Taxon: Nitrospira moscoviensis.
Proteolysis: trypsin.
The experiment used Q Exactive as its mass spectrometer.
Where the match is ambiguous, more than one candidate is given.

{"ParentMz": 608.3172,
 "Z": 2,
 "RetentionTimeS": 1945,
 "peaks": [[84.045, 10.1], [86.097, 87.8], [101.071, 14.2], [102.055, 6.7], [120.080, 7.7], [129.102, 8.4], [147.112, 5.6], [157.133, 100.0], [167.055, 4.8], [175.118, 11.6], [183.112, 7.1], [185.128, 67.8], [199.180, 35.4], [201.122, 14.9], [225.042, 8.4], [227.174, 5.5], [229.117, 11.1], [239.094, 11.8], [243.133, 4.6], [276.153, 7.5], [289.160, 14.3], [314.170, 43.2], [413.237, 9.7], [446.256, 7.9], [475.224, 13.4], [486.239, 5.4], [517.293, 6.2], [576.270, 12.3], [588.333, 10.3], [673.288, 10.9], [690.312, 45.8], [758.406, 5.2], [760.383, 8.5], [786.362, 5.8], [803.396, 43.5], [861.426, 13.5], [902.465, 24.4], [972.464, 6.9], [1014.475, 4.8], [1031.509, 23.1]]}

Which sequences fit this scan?
AIEVINTGENR
Probability: 99%

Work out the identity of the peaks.
immonium E-H2O (84.045), immonium L/I (86.097), immonium E (102.055), a2 (157.133), y1 (175.118), b2 (185.128), internal EV-CO (201.122), internal EV (229.117), internal IE (243.133), y2 (289.160), b3 (314.170), b4 (413.237), y4 (475.224), y5 (576.270), y6-NH3 (673.288), y6 (690.312), y7 (803.396), y8 (902.465), y9-NH3 (1014.475), y9 (1031.509)